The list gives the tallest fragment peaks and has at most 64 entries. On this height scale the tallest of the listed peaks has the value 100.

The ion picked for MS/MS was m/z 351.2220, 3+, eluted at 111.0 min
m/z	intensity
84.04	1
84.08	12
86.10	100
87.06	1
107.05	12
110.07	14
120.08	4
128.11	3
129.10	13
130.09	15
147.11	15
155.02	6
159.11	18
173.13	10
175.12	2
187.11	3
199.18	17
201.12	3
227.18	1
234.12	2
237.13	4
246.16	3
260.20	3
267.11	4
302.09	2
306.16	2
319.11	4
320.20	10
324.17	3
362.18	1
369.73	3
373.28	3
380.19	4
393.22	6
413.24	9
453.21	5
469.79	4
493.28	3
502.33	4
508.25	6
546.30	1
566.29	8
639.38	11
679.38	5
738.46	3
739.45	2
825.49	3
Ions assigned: 147.11 (y1 +K) | 260.20 (y2 +I) | 373.28 (y3 +L) | 502.33 (y4 +E) | 639.38 (y5 +H) | 320.20 (y5++) | 369.73 (y6++ +V) | 825.49 (y7 +S) | 413.24 (y7++) | 469.79 (y8++ +I) | 227.18 (b2 +II) | 679.38 (b6) | 129.10 (y1-H2O) | 130.09 (y1-NH3) | 199.18 (a2) | 159.11 (internal-SV-CO) | 173.13 (internal-IS-CO) | 187.11 (internal-SV) | 201.12 (internal-IS) | 237.13 (internal-VH) | 267.11 (internal-HE) | 306.16 (internal-SVH-H2O) | 324.17 (internal-SVH) | 362.18 (internal-HEL-H2O) | 380.19 (internal-HEL) | 453.21 (internal-SVHE) | 493.28 (internal-HELI) | 84.04 (imm E-H2O) | 84.08 (imm K-NH3) | 86.10 (imm L/I) | 110.07 (imm H)
Sequences that fit:
1. IISVHELIK (almost certain, 99%)
PTMs: none | Molecular formula: C49H86N12O13 | Theoretical neutral mass: 1050.6437 Da | Bonds covered: 8 of 8 | Residues whose order the peaks leave open: none

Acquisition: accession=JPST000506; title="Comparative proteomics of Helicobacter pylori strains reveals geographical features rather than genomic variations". Recorded for this sample: organism: Helicobacter pylori. enzyme=trypsin.